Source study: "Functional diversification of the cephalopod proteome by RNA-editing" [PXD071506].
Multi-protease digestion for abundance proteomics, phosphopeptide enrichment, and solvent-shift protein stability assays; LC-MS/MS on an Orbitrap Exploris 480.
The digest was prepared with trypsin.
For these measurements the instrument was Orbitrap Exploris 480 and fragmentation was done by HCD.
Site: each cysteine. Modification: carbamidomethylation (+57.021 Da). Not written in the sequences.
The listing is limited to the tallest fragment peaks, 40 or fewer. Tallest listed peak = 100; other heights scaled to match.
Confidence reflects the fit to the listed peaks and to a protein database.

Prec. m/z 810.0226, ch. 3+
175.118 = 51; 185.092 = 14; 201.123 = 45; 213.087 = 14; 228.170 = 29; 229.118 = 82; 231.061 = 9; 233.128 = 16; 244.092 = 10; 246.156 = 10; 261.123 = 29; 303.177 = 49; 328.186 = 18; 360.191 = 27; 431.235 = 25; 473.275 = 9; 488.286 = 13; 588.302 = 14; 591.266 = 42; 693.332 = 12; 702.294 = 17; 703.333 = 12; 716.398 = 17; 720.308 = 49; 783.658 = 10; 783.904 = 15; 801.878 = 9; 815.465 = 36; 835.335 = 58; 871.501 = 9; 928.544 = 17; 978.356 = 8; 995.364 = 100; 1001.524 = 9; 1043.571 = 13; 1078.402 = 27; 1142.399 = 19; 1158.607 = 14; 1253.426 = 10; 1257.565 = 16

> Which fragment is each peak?
| m/z | ion |
|---|---|
| 175.118 | y1 +R |
| 246.156 | y2 +A |
| 303.177 | y3 +G |
| 431.235 | y4 +Q |
| 591.266 | y5 +C |
| 720.308 | y6 +E |
| 835.335 | y7 +D |
| 995.364 | y8 +C |
| 1142.399 | y9 +M(ox) |
| 229.118 | b2 +VE |
| 328.186 | b3 +V |
| 716.398 | b6 +KPY |
| 815.465 | b7 +V |
| 928.544 | b8 +L |
| 1043.571 | b9 +D |
| 1158.607 | b10 +D |
| 702.294 | y6-H2O |
| 1078.402 | y9-CH4SO |
| 1253.426 | y10-NH3 |
| 201.123 | a2 |
| 228.170 | internal VK |
| 231.061 | internal DD |
| 233.128 | internal PY-CO |
| 244.092 | internal DQ |
| 261.123 | internal PY |
| 360.191 | internal PYV |
| 473.275 | internal PYVL |
| 488.286 | internal VKPY |
| 588.302 | internal PYVLD |
| 703.333 | internal PYVLDD |

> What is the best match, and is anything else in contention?
VEVKPYVLDDQM(ox)CDECQGAR (0.99)

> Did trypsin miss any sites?
No.

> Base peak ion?
The peak at m/z 995.364 is the ion y8, which here means the last 8 residues (CDECQGAR), charge 1+.

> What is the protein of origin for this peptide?
Cytoplasmic polyadenylation element-binding protein 2 (CPEB2, Q7Z5Q1, Homo sapiens), residues 515 to 534.

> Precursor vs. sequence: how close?
The theoretical m/z is 810.0241, which gives an error of -1.9 ppm.